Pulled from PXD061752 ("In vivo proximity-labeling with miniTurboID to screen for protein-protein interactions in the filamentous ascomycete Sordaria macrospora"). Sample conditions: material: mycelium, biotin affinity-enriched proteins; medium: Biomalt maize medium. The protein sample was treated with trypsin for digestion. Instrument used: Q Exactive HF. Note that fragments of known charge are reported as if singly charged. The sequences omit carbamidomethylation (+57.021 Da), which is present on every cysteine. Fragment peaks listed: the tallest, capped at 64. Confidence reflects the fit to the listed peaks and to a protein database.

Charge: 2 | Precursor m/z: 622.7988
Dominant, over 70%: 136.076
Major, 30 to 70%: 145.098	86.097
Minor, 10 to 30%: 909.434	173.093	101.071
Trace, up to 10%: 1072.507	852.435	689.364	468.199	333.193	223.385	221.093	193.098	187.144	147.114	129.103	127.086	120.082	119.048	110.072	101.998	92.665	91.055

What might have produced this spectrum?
{"TAYGYLNEWK": 0.99}

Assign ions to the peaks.
86.097  imm L/I
129.103  y(1)-H2O
136.076  imm Y
145.098  a(2)
147.114  y(1)
173.093  b(2)
193.098  YG-CO internal
221.093  YG internal
333.193  y(2)
689.364  y(5)
852.435  y(6)
909.434  y(7)
1072.507  y(8)

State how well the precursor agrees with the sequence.
Error in ppm: -3.4 (calculated m/z 622.8009).

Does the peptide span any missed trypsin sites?
No.

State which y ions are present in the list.
y1, y2, y5, y6, y7 and y8.

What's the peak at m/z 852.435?
The ion at m/z 852.435 is y(6), corresponding to the last 6 residues (YLNEWK), charge 1+.